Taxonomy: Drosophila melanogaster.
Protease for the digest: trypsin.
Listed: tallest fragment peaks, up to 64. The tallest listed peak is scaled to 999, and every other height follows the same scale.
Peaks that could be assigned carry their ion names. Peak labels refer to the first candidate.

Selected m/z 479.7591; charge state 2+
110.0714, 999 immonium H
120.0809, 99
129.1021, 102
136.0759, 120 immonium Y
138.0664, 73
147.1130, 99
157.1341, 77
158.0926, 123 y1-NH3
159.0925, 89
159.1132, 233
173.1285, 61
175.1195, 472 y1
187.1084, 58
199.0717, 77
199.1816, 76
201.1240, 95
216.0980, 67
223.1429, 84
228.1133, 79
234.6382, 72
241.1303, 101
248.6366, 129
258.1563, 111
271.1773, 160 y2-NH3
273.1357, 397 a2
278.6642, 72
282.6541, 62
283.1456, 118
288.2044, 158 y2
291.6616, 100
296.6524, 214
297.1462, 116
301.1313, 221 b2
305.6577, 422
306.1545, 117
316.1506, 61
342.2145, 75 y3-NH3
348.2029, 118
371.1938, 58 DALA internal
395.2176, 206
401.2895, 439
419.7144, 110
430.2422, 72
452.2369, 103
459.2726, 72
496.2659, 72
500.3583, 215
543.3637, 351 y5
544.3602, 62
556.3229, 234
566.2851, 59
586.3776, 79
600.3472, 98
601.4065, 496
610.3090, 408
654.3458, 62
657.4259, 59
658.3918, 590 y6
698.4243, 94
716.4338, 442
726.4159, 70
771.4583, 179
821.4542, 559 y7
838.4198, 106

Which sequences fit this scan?
HYDALALR, 99%

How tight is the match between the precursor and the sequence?
Calculated m/z 479.7589 implies an error of +0.5 ppm.